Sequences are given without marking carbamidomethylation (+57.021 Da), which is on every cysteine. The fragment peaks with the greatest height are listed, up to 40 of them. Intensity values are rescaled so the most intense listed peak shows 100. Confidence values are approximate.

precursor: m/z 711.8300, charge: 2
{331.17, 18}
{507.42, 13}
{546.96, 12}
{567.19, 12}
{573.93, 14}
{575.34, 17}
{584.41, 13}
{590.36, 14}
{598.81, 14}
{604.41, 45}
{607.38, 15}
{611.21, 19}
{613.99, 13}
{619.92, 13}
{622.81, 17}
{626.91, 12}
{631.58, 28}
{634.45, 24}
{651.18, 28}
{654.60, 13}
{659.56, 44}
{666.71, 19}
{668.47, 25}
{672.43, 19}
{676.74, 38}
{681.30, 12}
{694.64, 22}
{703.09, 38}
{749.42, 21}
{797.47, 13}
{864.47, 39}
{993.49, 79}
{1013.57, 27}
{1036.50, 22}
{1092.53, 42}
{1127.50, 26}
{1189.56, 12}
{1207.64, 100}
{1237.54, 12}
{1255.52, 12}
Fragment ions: b3 at 331.17; y9++ at 546.96; y10++ at 604.41; y5 at 634.45; y11-H2O++ at 659.56; y11++ at 668.47; precursor-H2O++ at 703.09; y6 at 749.42; y7 at 864.47; y8 at 993.49; y9 at 1092.53; y10-H2O at 1189.56; y10 at 1207.64
Putative IDs:
* SKDVEDDKEAMR: 99%
Chemical formula: C56H95N17O24S; Error: -0.1 ppm; Share of listed intensity explained: 51%; Cleavages seen: 7 of 11; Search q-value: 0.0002; Neutral mass: 1421.645 Da; Stretches of unproven order: K8-R12

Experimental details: Sample details: run type: fraction series; organism: Candidatus Nanohaloarchaeum antarcticus with Halorubrum lacusprofundi (enrichment co-culture); material: cells (whole cell protein extract); extract: SDS-PAGE gel slice, in-gel trypsin digest; fraction: gel slice 52-95 kDa. The peptides result from digestion with trypsin. The spectra were recorded on Orbitrap Fusion Lumos. Fragment tolerance: 0.5 m/z.